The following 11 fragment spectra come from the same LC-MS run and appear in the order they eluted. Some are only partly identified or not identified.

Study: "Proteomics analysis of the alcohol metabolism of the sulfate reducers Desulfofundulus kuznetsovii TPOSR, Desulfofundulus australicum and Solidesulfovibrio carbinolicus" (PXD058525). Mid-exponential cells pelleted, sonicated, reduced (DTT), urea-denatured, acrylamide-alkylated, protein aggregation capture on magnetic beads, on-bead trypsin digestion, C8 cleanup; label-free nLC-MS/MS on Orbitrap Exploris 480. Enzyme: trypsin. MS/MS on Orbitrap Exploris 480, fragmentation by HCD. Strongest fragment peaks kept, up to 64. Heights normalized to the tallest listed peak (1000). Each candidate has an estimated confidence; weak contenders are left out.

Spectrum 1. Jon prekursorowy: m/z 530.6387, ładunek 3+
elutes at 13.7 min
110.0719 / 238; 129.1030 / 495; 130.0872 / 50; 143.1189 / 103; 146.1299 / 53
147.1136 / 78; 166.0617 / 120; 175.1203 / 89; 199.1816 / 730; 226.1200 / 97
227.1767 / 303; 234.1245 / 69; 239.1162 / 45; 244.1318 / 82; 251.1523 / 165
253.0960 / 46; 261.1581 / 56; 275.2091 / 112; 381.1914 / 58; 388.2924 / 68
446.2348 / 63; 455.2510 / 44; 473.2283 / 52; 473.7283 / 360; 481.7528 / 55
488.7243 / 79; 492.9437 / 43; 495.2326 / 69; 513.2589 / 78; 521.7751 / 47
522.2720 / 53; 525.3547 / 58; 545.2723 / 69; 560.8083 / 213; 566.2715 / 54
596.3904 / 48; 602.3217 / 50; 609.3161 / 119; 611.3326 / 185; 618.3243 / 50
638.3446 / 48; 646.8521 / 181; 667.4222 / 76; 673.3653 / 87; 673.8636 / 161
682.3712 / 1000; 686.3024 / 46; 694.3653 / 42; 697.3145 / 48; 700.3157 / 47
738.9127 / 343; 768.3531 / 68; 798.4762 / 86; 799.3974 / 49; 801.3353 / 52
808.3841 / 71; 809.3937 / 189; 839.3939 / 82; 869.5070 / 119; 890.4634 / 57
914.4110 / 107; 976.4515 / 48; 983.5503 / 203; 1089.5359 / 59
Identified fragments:
mz,ion
110.07,imm H
129.10,y_1-H2O
130.09,y_1-NH3
147.11,y_1
199.18,a_2
226.12,AAT-H2O internal
227.18,b_2
239.12,TH internal
244.13,AAT internal
251.15,HL internal
275.21,y_2
381.19,AATH internal
388.29,y_3
455.25,y_13^3
492.94,y_14^3
525.35,y_4
560.81,y_10^2
596.39,y_5
602.32,y_11-H2O^2
611.33,y_11^2
638.34,y_12-NH3^2
646.85,y_12^2
667.42,y_6
673.37,y_13-H2O^2
673.86,y_13-NH3^2
682.37,y_13^2
738.91,y_14^2
798.48,y_7
869.51,y_8
983.55,y_9
Matches:
* LLAATHNAMAAHLKK	99%
Error: +4.5 ppm; Bond coverage: 14 of 14; Protein match: Dihydrolipoyl dehydrogenase (C3Y92_06225, A0A4P6HIH4); Precursor neutral mass: 1588.894 Da

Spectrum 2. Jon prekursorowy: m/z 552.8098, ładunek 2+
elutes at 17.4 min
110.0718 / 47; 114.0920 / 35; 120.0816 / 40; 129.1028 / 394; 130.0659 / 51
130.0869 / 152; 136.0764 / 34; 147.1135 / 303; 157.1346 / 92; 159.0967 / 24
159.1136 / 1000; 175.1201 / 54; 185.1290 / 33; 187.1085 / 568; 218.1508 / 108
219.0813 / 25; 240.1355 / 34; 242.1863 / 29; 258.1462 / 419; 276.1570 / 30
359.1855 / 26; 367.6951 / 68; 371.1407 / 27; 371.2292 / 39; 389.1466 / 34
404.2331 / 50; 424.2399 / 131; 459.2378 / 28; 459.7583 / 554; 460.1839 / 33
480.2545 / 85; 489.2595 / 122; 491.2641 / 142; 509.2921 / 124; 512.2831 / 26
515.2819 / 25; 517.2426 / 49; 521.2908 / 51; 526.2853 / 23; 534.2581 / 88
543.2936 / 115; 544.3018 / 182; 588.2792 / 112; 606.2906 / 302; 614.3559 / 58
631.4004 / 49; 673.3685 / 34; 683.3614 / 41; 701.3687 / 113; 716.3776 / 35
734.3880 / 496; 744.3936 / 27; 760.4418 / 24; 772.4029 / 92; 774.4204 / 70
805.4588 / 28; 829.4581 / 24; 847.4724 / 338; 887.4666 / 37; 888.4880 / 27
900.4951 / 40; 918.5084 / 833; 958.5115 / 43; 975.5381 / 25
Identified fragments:
mz,ion
129.10,y_1-H2O
130.09,y_1-NH3
147.11,y_1
157.13,AL-CO internal
159.11,a_2
185.13,AL internal
187.11,b_2
218.15,y_2
240.14,b_3-H2O
242.19,LK internal
258.15,b_3
359.19,y_6-NH3^2
367.70,y_6^2
371.23,b_4
389.15,DSW internal
404.23,y_3
424.24,y_7^2
459.76,y_8^2
460.18,DSWA internal
491.26,y_4
509.29,y_9^2
517.24,KDSW internal
588.28,y_5-H2O
606.29,y_5
614.36,b_6
716.38,y_6-H2O
734.39,y_6
829.46,y_7-H2O
847.47,y_7
887.47,b_8
900.50,y_8-H2O
918.51,y_8
958.51,b_9
Matches:
* SVALKDSWAK	99%
Error: +6.8 ppm; Bond coverage: 9 of 9; Protein match: Glutamine--tRNA ligase (glnS, A0A4P6I5M8); Precursor neutral mass: 1103.605 Da

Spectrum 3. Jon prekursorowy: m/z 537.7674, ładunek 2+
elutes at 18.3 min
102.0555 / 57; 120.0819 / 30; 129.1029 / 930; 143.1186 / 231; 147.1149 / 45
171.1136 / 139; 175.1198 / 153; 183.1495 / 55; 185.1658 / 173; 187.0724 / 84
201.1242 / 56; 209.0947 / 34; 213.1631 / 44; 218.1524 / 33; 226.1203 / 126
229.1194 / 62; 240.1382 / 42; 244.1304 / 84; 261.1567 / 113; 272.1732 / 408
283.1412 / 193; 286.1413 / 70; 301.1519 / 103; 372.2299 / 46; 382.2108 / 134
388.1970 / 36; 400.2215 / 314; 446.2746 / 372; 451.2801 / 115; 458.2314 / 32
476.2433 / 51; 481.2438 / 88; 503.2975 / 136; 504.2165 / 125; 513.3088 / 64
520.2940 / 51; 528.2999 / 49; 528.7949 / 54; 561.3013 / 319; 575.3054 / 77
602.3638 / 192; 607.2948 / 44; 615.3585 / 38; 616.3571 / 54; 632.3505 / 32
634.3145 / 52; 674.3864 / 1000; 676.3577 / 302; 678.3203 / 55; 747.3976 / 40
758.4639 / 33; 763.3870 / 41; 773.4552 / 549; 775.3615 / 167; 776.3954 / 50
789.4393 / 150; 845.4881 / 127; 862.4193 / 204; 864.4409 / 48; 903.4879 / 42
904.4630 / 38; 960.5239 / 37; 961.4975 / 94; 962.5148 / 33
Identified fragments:
mz,ion
102.06,imm E
143.12,a_2
171.11,b_2
175.12,y_1
272.17,y_2
388.20,y_7^2
607.29,y_5
678.32,y_6
775.36,y_7
Matches:
* GLEPAGYDPR	90%
Error: +5.6 ppm; Bond coverage: 6 of 9; Precursor neutral mass: 1073.520 Da
Probably co-isolated: EGVITVEEAK (2+), giving y_1 147.11, b_2 187.07, y_2 218.15, b_3 286.14, y_5 575.31, y_6 676.36, y_7 789.44

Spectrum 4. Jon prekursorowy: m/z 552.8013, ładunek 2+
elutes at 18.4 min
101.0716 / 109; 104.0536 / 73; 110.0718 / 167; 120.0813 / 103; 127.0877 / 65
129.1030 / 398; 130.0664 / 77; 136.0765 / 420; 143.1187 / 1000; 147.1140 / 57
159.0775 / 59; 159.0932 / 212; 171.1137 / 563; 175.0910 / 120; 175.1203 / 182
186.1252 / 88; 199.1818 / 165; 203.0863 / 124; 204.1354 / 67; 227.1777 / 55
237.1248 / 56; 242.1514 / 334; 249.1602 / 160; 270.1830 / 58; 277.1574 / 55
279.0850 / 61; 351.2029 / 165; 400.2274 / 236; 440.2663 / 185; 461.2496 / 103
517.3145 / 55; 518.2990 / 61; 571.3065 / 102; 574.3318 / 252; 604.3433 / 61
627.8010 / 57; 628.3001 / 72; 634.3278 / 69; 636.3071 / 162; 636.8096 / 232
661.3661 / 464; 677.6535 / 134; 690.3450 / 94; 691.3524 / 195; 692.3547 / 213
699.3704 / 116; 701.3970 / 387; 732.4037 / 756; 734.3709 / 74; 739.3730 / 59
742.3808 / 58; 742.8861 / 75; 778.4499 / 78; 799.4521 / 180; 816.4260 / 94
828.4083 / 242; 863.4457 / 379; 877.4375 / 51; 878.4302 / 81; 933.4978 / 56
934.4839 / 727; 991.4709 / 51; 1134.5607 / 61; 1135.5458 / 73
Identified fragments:
mz,ion
104.05,imm M
143.12,a_2
159.08,AS internal
171.11,b_2
175.09,AM-CO internal
175.12,y_1
203.09,AM internal
242.15,b_3
461.25,y_4
574.33,y_5
661.37,y_6
732.40,y_7
863.45,y_8
934.48,y_9
Matches:
* AVAMASLNTAR	99%
Error: +11.1 ppm; Bond coverage: 7 of 10; Protein match: Adenine deaminase (ade, A0A4P6HQV5); Precursor neutral mass: 1103.588 Da
Probably co-isolated: LYEQMPAPR (2+), giving b_2 277.16, y_4 440.27, y_5 571.31, y_7 828.41, y_8 991.47

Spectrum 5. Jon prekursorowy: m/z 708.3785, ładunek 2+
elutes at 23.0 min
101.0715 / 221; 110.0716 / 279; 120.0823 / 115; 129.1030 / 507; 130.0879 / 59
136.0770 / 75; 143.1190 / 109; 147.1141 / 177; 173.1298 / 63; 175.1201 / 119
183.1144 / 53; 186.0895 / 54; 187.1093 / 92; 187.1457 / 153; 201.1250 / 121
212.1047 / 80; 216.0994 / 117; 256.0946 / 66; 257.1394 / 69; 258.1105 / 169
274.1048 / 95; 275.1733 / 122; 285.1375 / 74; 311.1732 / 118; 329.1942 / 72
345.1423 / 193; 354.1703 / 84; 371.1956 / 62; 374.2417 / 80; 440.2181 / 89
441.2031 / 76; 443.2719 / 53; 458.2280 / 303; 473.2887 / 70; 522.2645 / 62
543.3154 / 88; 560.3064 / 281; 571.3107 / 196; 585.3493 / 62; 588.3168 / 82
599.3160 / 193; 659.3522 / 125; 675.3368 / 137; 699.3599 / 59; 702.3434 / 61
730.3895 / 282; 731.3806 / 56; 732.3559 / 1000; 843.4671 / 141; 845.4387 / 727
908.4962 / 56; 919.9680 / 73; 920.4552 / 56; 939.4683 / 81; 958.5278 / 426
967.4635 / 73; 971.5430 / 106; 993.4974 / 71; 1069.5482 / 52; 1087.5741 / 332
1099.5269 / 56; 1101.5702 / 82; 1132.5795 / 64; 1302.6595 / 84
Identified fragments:
mz,ion
101.07,imm Q
129.10,y_1-H2O
130.09,y_1-NH3
147.11,y_1
173.13,a_2
183.11,b_2-H2O
201.13,b_2
216.10,SQ internal
258.11,QE internal
275.17,y_2
311.17,b_3-H2O
345.14,SQE internal
371.20,QEL internal
374.24,y_3
440.22,b_4-H2O
441.20,b_4-NH3
458.23,b_4
543.32,a_5
560.31,y_5
571.31,b_5
599.32,y_11-H2O^2
675.34,y_6
732.36,y_7
845.44,y_8
958.53,y_9
1069.55,y_10-H2O
1087.57,y_10
1302.66,y_12
Matches:
* LSQELLGDGEVQK	99%
Error: +8.5 ppm; Bond coverage: 11 of 12; Protein match: Heat resistance protein YfdX1 (C3Y92_06055, A0A4P6HIE6); Precursor neutral mass: 1414.742 Da

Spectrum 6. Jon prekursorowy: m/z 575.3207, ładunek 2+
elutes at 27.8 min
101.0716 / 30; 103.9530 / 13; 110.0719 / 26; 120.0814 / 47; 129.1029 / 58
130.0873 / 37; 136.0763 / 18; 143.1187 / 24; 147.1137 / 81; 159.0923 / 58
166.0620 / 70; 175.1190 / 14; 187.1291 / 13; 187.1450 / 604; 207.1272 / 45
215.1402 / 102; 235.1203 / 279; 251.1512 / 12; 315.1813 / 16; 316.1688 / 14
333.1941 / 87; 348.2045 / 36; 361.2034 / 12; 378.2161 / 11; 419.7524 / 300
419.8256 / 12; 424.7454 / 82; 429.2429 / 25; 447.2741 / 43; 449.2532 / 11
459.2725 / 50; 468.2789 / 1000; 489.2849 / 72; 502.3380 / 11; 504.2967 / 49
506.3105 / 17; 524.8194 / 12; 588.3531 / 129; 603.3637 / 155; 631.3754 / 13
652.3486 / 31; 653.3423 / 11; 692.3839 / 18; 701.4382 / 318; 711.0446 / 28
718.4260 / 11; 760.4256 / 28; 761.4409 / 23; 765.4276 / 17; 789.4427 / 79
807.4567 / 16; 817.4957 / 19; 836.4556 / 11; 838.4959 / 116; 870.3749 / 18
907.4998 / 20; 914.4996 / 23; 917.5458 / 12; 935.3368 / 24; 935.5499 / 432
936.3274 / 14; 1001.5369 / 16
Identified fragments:
mz,ion
136.08,imm Y
175.12,y_1
215.14,a_2
652.35,y_6
765.43,y_7
836.46,y_8
907.50,y_9
Matches:
* ELAAISYGIGR	75%
Precursor neutral mass: 1148.627 Da
Probably co-isolated: TIPHLVGVWK (2+), giving y_1 147.11, y_2 333.19, b_4 449.25, y_4 489.28, y_5 588.35, y_6 701.44, b_7 718.43, b_8 817.50, y_7 838.50, y_8 935.55

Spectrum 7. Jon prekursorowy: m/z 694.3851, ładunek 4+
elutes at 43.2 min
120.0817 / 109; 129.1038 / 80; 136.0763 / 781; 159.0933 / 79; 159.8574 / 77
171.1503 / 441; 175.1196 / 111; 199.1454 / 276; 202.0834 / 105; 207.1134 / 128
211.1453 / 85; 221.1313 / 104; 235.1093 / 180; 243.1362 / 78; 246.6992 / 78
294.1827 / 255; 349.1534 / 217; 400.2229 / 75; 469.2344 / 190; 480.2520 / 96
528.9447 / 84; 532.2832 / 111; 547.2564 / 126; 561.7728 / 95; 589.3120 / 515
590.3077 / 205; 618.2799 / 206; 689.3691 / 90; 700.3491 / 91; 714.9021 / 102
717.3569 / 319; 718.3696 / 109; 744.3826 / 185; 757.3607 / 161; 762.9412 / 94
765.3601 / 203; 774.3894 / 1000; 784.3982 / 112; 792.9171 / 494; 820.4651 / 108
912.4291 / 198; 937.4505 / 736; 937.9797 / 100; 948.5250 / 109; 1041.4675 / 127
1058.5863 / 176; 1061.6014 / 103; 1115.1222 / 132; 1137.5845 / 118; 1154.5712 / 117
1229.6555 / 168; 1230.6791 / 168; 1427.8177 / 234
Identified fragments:
mz,ion
120.08,imm F
136.08,imm Y
171.15,a_2
175.12,y_1
199.15,b_2
202.08,SN internal
211.15,PL internal
349.15,SNF internal
400.22,b_4
469.23,y_8^2
532.28,y_4
589.31,y_5
700.35,y_6-NH3
717.36,y_6
757.36,y_7-NH3
762.94,b_14^2
774.39,y_7
937.45,y_8
1137.58,y_10
1427.82,b_13
Matches:
* VVSNFIIQALRGEPLTVYGQGQQTR	90%
Error: +8.6 ppm; Bond coverage: 11 of 24; Protein match: UDP-glucuronate decarboxylase (C3Y92_03565, A0A4P6HMN3); Precursor neutral mass: 2773.511 Da

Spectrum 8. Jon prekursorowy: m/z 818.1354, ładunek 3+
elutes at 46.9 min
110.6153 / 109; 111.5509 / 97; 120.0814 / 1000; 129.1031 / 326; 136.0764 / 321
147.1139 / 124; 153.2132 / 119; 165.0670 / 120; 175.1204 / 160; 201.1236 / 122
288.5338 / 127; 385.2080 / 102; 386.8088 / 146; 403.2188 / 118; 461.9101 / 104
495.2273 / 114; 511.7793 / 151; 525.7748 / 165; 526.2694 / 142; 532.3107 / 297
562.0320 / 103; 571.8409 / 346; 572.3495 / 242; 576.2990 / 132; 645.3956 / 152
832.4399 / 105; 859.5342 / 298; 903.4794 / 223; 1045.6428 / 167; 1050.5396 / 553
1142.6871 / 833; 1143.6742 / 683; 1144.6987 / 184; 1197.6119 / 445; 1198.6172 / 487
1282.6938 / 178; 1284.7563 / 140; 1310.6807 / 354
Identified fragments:
mz,ion
120.08,imm F
129.10,y_1-H2O
136.08,imm Y
147.11,y_1
201.12,VT internal
385.21,PSVT internal
525.77,b_9^2
532.31,y_6
571.84,y_12^2
645.40,y_7
859.53,y_9
903.48,b_8
1045.64,y_11
1050.54,b_9
1142.69,y_12
1197.61,b_10
1198.62,b_10 M+1
1282.69,a_11
1310.68,b_11
Matches:
* AVREQVYGFFIPSVTLIGIGASK	90%
Error: +13.0 ppm; Bond coverage: 9 of 22; Protein match: L-threonine dehydrogenase (C3Y92_00550, A0A4P6HFU0); Precursor neutral mass: 2451.384 Da

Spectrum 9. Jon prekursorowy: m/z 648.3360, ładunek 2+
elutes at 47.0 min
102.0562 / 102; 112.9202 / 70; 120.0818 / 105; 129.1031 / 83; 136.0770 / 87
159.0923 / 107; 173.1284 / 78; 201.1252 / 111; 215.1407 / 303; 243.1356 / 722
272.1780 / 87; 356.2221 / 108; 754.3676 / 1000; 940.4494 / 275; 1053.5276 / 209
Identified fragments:
mz,ion
102.06,imm E
120.08,imm F
129.10,y_1-H2O
159.09,imm W
215.14,a_2
243.14,b_2
356.22,b_3
754.37,y_6
940.45,y_7
1053.53,y_8
Matches:
* IELWPMMTFK	90%
Error: +9.3 ppm; Bond coverage: 3 of 9; Protein match: Probable membrane transporter protein (C3Y92_15590, A0A4P6HPG0); Precursor neutral mass: 1294.657 Da

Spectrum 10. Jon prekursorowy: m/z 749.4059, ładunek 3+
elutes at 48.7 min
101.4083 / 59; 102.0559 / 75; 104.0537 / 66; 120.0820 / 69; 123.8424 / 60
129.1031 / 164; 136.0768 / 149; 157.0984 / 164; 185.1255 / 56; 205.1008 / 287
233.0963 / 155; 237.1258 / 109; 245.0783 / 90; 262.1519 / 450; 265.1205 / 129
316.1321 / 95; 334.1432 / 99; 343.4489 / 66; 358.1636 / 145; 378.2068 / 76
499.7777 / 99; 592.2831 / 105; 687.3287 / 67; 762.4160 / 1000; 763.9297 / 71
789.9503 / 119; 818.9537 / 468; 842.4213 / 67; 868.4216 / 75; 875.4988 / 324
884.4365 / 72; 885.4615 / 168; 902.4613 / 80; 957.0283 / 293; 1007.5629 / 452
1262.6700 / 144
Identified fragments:
mz,ion
102.06,imm E
104.05,imm M
136.08,imm Y
205.10,a_2
233.10,b_2
237.13,TY-CO internal
262.15,y_2
265.12,TY internal
316.13,b_3-H2O
334.14,b_3
358.16,EEV internal
592.28,b_5-H2O
762.42,y_13^2
818.95,y_14^2
875.50,y_15^2
957.03,y_16^2
1007.56,y_17^2
Matches:
* TMTYLLPVLEEVIRNPDSR	90%
Error: +8.1 ppm; Bond coverage: 6 of 18; Protein match: DEAD/DEAH box helicase (C3Y92_19795, A0A4P6I5J6); Precursor neutral mass: 2245.196 Da

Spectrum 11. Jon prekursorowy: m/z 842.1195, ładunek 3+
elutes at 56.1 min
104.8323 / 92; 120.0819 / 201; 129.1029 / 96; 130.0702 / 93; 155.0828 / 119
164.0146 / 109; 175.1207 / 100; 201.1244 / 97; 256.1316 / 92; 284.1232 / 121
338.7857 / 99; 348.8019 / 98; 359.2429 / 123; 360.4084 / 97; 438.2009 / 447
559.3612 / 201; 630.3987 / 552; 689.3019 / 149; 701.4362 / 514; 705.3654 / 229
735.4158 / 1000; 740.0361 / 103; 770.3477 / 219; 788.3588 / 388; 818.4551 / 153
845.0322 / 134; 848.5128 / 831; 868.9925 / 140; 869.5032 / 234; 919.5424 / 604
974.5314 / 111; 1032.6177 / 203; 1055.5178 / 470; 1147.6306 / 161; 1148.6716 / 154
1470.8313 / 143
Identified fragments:
mz,ion
120.08,imm F
155.08,PG internal
175.12,y_1
201.12,SL internal
359.24,y_3
438.20,PGPAD internal
559.36,y_5
630.40,y_6
689.30,b_7
701.44,y_7
735.42,y_15^2
770.35,b_8-H2O
788.36,b_8
848.51,y_8
868.99,y_18^2
919.54,y_9
974.53,y_20-NH3^2
1032.62,y_10
1055.52,b_11
Matches:
* AGSGWTEVPGLPGPADLAFAASLLAR	90%
Error: +9.7 ppm; Bond coverage: 11 of 25; Protein match: Acetolactate synthase (ilvB, A0A4P6HZ04); Precursor neutral mass: 2523.337 Da